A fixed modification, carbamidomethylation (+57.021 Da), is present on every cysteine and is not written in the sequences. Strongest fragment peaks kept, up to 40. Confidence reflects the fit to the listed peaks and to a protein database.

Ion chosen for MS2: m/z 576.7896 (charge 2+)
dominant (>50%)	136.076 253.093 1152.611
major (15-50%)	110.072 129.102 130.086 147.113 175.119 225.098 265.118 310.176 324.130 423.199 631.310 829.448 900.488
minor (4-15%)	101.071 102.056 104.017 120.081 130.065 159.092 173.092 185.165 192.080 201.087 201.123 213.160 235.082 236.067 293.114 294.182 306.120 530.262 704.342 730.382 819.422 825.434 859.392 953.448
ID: DHAVVTGYYK (confidence 99%)
Formula: C53H77N13O16
Theoretical neutral mass: 1151.5611 Da
Mass error: +3.1 ppm
Matched intensity: 64%
Bond coverage: 7 of 9
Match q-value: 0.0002
Measured neutral mass: 1151.565 Da
Fragment annotation:
Imm-H 110.072
y1-H2O 129.102
y1-NH3 130.086
Imm-Y 136.076
y1 147.113
int VT 201.123
a2 225.098
b2-H2O 235.082
b2 253.093
b3-H2O 306.120
y2 310.176
b3 324.130
b4 423.199
y4 530.262
y5 631.310
y6 730.382
y7 829.448
y8 900.488

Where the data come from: This one is from Trypanosoma brucei. Recorded for this sample: material: cells; time: bloodstream form. Digestion protease: trypsin. Mass spectrometer: Q Exactive. The peak lists were processed by MaxQuant, which moves fragments of known charge to their 1+ m/z.